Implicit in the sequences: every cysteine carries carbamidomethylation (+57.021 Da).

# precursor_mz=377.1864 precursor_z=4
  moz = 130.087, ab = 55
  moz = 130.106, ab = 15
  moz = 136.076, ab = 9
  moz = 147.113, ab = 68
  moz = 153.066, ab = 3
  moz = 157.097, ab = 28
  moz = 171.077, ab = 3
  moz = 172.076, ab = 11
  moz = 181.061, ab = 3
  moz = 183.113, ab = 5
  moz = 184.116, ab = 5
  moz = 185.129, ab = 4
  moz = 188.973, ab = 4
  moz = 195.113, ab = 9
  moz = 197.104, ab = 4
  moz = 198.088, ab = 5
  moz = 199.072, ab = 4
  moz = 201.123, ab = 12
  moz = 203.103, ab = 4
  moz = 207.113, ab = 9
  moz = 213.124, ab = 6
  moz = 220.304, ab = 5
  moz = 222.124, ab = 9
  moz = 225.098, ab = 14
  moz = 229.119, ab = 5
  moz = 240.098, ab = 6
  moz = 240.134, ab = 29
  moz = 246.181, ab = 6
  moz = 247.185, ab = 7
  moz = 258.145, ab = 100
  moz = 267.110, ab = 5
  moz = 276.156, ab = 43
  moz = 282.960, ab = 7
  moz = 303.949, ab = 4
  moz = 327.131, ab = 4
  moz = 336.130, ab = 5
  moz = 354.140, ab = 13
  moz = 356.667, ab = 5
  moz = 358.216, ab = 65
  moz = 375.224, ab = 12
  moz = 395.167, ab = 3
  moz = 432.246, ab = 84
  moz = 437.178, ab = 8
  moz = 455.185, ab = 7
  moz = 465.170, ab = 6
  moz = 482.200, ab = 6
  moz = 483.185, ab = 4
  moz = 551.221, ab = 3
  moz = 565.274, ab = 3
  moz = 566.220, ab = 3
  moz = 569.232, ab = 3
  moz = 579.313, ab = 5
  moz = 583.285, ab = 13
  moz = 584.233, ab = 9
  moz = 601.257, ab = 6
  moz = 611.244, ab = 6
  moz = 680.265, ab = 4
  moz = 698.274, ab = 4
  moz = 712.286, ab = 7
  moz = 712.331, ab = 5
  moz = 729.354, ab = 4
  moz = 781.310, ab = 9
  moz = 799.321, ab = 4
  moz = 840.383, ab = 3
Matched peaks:
y1+ 147.113
y2+ 276.156
y3+ 375.224
y4+ 432.246
y5+ 579.313
b5+ 583.285
b6+ 712.331
b6++ 356.667
b7+ 840.383
y1-NH3+ 130.087
y2-H2O+ 258.145
b2-NH3+ 213.124
b5-H2O+ 565.274
internal GV 157.097
internal SH-CO 197.104
internal VE-CO 201.123
internal SH 225.098
internal VE 229.119
internal HE 267.110
internal ESH-H2O 336.130
internal ESH 354.140
internal HEQ 395.167
internal SHEQ 482.200
internal ESHE 483.185
Top hit: KTESHEQSFGVEK (0.99)
Modifications: none | Chemical formula: C64H100N18O24 | Mass error: +0.5 ppm | Intensity explained: 61% | Bond coverage: 8 of 12 | Taxon: Equus caballus | Neutral mass: 1504.716 Da | Residues whose order the peaks leave open: K1-H5

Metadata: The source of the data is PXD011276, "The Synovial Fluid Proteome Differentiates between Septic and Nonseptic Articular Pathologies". Organism(s): Equus caballus. Sample conditions: material: synovial fluid; health: osteochondrosis; extract: ProteoMiner low-abundance protein enrichment, on-bead tryptic digest. Peptides were generated by digestion with trypsin. The data come from Q Exactive.